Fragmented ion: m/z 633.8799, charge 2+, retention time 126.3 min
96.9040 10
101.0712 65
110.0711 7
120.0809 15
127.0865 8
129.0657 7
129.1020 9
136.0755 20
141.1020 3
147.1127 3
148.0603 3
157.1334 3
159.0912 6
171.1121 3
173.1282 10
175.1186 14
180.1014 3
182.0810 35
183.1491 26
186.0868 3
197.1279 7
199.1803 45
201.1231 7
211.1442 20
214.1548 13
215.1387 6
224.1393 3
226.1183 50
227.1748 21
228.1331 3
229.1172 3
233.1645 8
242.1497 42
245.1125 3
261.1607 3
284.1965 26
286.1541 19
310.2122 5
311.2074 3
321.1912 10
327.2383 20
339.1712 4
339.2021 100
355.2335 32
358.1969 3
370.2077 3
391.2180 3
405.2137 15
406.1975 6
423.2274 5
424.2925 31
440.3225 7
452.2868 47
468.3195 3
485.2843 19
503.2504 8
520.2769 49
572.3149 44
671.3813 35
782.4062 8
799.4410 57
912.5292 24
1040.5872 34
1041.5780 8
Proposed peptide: LLGAIQVSPVNR (prob. 99%)
Modified residues: none; Formula: C56H99N17O16; Precursor mass error: -0.3 ppm; Measured neutral mass: 1265.745 Da; Stretches of unproven order: P9-N11
What each peak is: 101.0712 is imm(Q), 175.1186 is y1, 199.1803 is a2, 227.1748 is b2, 242.1497 is int. LGA, 284.1965 is b3, 327.2383 is a4, 355.2335 is b4, 370.2077 is int. GAIQ, 391.2180 is y7-H2O^2, 440.3225 is a5, 468.3195 is b5, 485.2843 is y4, 572.3149 is y5, 671.3813 is y6, 799.4410 is y7, 912.5292 is y8, 1040.5872 is y10

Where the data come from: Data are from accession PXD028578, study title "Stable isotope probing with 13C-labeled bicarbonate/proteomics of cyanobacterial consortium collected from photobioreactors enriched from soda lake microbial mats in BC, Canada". The sample derives from Phormidium sp. OSCR. Sample details: material: cell pellet; treatment: 13C-bicarbonate (2% 13C); setting: stirred photobioreactor, 16:8 h light:dark. Enzyme used for proteolysis: trypsin. Note that the data were acquired on Q Exactive with HCD fragmentation.